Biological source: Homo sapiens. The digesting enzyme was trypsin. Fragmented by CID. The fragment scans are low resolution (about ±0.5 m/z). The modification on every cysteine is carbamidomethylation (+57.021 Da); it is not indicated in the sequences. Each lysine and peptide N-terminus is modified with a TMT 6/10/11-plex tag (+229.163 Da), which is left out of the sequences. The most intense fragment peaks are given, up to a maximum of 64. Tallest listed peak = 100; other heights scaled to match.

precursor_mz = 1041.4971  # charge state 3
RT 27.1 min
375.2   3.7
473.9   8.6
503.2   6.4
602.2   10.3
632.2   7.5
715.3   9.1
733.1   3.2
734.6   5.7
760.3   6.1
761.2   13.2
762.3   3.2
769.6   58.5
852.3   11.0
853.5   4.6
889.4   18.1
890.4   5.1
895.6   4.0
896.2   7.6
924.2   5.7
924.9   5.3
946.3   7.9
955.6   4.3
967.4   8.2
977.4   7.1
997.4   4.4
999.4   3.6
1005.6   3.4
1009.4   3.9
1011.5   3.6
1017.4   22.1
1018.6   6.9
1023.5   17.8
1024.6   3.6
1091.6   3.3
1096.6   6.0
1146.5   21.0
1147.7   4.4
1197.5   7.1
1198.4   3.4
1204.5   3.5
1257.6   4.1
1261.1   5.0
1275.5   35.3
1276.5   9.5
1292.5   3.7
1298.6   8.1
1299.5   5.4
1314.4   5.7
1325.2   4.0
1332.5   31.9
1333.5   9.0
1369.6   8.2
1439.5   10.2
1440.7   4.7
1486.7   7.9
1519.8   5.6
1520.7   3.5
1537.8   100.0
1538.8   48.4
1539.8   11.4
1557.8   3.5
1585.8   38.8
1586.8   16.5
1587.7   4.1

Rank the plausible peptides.
  SGEEEQGAEEGPGVPAATTEDHIQVEAR (firm)

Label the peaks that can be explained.
1537.8: y14, 769.6: y14^2, 1538.8: y14 isotope, 1585.8: b14, 1275.5: b10, 1332.5: b11, 1017.4: b8, 1146.5: b9, 889.4: b6, 1586.8: b14 isotope, 761.2: b5, 852.3: y7, 602.2: y5, 1439.5: b26^2, 1276.5: b10 isotope, 715.3: y6, 1333.5: b11 isotope, 473.9: b7^2 or y4, 1369.6: y12, 967.4: y8, 1298.6: y11, 946.3: b7, 1486.7: b13, 896.2: y17^2, 632.2: b4, 1197.5: y10, 1018.6: b8 isotope, 503.2: b3, 1096.6: y9, 1314.4: b11-H2O, 1299.5: y11 isotope, 890.4: b6 isotope, 1261.1: b23^2, 853.5: y7 isotope, 1257.6: b10-H2O, 1325.2: b24^2, 375.2: y3, 999.4: b8-H2O, 1204.5: b22^2, 1198.4: y10 isotope, 762.3: b5 isotope

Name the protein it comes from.
Piezo-type mechanosensitive ion channel component 1 (PIEZO1, Q92508), residues 1820 to 1847.

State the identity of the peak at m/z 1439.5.
m/z: 1439.5 | Ion: b26^2 | Description: the first 26 residues (SGEEEQGAEEGPGVPAATTEDHIQVE), charge 2+

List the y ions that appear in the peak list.
y3, y5, y6, y7, y8, y9, y10, y11, y12, y14 and y17.

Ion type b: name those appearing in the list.
b3, b4, b5, b6, b7, b8, b9, b10, b11, b13, b14, b22, b23, b24 and b26.